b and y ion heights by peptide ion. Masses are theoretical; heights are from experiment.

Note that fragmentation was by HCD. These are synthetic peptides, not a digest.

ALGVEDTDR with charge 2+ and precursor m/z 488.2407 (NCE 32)
  175.119/13 y(1)
  185.128/21 b(2)
  242.150/14 b(3)
  391.194/14 y(3)
  506.221/13 y(4)
  635.263/40 y(5)
  734.332/11 y(6)
  791.353/100 y(7)
  904.437/2 y(8)

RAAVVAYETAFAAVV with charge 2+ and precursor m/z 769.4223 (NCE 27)
  217.155/16 y(2)
  288.192/2 y(3)
  359.229/2 y(4)
  398.251/3 b(4)
  430.735/3 b(8)^2
  481.259/17 b(9)^2
  497.319/6 b(5)
  516.777/54 b(10)^2
  568.357/7 b(6)
  590.311/100 b(11)^2
  625.830/100 b(12)^2
  661.349/26 b(13)^2
  710.883/2 b(14)^2
  731.420/7 b(7)
  860.462/9 b(8)
  961.510/5 b(9)
  1032.547/35 b(10)
  1179.616/8 b(11)
  1250.653/9 b(12)
  1321.690/24 b(13)

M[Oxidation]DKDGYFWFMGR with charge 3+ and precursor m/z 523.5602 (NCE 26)
  175.119/3 y(1)
  232.140/11 y(2)
  255.628/6 y(4)^2
  348.668/9 y(5)^2
  363.181/40 y(3)
  422.202/4 y(6)^2
  437.176/2 b(7)^2
  510.249/100 y(4)
  530.216/6 b(8)^2
  563.213/3 b(5)
  696.329/59 y(5)
  726.276/31 b(6)
  843.397/6 y(6)
  873.345/40 b(7)
  1059.424/7 b(8)